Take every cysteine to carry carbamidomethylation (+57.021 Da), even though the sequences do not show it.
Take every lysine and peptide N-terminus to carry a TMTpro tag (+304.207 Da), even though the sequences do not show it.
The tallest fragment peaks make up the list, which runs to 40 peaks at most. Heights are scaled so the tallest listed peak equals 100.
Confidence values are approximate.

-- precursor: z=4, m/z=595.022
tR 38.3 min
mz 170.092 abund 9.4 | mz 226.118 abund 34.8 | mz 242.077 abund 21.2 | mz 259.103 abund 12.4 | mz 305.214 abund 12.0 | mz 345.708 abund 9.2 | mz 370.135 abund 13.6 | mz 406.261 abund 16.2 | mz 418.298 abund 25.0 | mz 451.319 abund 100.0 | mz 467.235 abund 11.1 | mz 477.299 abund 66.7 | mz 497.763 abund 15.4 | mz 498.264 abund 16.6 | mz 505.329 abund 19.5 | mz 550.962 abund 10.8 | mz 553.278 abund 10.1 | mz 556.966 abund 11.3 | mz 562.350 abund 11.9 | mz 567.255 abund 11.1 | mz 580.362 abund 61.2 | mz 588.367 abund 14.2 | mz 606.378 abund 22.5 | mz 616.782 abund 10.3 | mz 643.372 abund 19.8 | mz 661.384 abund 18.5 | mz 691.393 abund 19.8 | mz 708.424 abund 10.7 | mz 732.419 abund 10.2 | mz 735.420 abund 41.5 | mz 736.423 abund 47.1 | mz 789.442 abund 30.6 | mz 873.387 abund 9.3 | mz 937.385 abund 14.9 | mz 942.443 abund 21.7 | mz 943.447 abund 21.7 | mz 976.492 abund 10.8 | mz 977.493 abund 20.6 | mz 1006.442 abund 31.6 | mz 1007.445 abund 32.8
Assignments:
y5	567.255
b1	406.261
b2	477.299
b4	661.384
b5	732.419
b6	789.442
y9-H3PO4	1006.442
b4-H2O	643.372
cleaved tag	305.214
y9-H3PO4 M+1	1007.445
Proposed peptide: TAPSAGMQPQPS(ph)LCSSAM(ox)R 55%; alternatively TAPSAGMQPQPSLCSS(ph)AM(ox)R 15%; alternatively TAPSAGMQPQPSLCS(ph)SAM(ox)R 15%
Taxon: Homo sapiens

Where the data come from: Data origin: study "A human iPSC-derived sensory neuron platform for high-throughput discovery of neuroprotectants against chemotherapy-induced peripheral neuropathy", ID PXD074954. Organism: Homo sapiens. Sample details: run type: fraction series; extract: Fe-NTA phosphopeptide enrichment; fraction: 4. Proteolysis was carried out with trypsin. The instrument in this experiment was Orbitrap Ascend; ions were fragmented by HCD.